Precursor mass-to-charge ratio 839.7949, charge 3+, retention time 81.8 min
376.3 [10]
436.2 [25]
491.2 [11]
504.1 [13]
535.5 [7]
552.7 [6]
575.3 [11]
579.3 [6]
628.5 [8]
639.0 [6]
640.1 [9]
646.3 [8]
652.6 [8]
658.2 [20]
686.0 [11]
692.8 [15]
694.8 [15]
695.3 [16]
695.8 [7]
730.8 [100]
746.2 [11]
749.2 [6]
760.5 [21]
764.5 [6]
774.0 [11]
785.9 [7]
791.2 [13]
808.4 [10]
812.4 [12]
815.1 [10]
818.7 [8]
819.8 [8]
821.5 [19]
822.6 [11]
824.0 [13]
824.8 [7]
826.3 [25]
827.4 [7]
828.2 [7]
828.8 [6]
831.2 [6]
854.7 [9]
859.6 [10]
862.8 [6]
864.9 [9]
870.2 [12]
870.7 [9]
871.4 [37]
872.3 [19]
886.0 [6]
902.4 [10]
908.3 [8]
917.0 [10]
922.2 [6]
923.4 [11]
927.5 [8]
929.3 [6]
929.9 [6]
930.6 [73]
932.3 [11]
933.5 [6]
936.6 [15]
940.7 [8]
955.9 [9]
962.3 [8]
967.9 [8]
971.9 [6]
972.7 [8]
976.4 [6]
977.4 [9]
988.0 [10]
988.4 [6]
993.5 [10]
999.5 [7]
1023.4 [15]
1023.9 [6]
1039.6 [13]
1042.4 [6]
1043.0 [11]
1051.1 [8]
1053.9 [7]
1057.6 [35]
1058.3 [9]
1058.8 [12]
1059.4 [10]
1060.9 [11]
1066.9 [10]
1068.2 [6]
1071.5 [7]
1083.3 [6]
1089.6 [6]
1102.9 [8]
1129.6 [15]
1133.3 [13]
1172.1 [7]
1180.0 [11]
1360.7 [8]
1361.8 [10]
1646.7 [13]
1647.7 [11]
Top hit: AGEITWPAPPIQVSAQPQAAQK(tmt) (99%)
Modifications: a TMT 6/10/11-plex tag on K22 | Precursor mass error: +1.5 ppm | Matched intensity: 31% | Protein match: NAD(P) transhydrogenase subunit alpha (pntA, P07001) | Position in protein: 363-384 | Measured neutral mass: 2516.363 Da | Order not shown by the fragments: A1-T5, P7-A8, Q12-V13, S14-A15, P17-Q18
Fragment assignments:
y6++	436.2
y2	504.1
y3	575.3
y9++	579.3
b6-H2O	640.1
y4	646.3
b6	658.2
y11++	692.8
y12++	749.2
b16++	824.0
b8	826.3
b8 isotope	827.4
y6	871.4
b9	923.4
b18-H2O++	927.5
y16++	930.6
b18++	936.6
b19++	971.9
y7	999.5
y17++	1023.4
b21++	1071.5
b13	1360.7
b16	1646.7
b16 isotope	1647.7

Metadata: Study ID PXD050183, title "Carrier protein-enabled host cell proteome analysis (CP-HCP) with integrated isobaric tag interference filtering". The origin of the sample is Escherichia coli. Conditions of this sample: strain: DH5-alpha; material: cell lysate digest; medium: LB broth. Digestion of the proteins employed trypsin. The peptide ions were fragmented by CID; the mass spectrometer was Orbitrap Fusion. Fragment tolerance: 0.5 m/z.